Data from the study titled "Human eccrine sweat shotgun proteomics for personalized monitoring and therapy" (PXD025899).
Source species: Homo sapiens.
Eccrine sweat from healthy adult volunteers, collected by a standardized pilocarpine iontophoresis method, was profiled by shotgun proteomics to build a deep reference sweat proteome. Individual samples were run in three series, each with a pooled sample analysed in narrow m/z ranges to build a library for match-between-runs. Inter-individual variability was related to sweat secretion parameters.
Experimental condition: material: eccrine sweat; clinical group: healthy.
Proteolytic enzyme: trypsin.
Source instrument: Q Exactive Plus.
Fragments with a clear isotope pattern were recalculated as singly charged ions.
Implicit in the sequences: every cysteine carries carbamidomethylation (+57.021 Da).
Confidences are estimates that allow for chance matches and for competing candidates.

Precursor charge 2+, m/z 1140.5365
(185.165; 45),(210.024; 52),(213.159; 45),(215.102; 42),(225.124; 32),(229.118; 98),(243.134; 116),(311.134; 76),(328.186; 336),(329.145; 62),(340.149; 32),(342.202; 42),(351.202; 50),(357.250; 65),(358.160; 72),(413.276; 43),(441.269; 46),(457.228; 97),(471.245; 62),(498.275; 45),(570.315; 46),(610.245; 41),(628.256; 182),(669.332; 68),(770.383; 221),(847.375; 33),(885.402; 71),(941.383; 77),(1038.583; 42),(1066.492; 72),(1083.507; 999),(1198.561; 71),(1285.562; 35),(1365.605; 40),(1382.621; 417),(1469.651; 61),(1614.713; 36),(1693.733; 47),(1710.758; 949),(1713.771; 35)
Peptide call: LDVLEPGSSPSDPTDTGNFGFK
Assignment confidence: 99%
Also possible: none
Modifications: none
Elemental formula: C100H150N24O37
Calculated mass: 2279.0594 Da
Precursor mass error: -0.4 ppm
Protein: Gasdermin-A (GSDMA, Q96QA5)
Organism: Homo sapiens
Measured neutral mass: 2279.058 Da
Termini: one end was not made by the enzyme
Stretches of unproven order: L1-D2, P6-S8, S11-D12, P13-T14, G17-N18, G20-K22
Peak assignments: 185.165 = internal VL-28 | 213.159 = internal VL | 215.102 = internal DV | 225.124 = internal LE-18 | 229.118 = b2 | 243.134 = internal LE | 328.186 = b3 | 329.145 = internal PGSS | 342.202 = internal VLE | 351.202 = y3 | 413.276 = a4 | 441.269 = b4 | 457.228 = internal DVLE | 498.275 = y4 | 570.315 = b5 | 669.332 = y6 | 770.383 = y7 | 847.375 = y17-17^2 | 885.402 = y8 | 1066.492 = y10-17 | 1083.507 = y10 | 1285.562 = y12 | 1365.605 = y13-17 | 1382.621 = y13 | 1469.651 = y14 | 1693.733 = y17-17 | 1710.758 = y17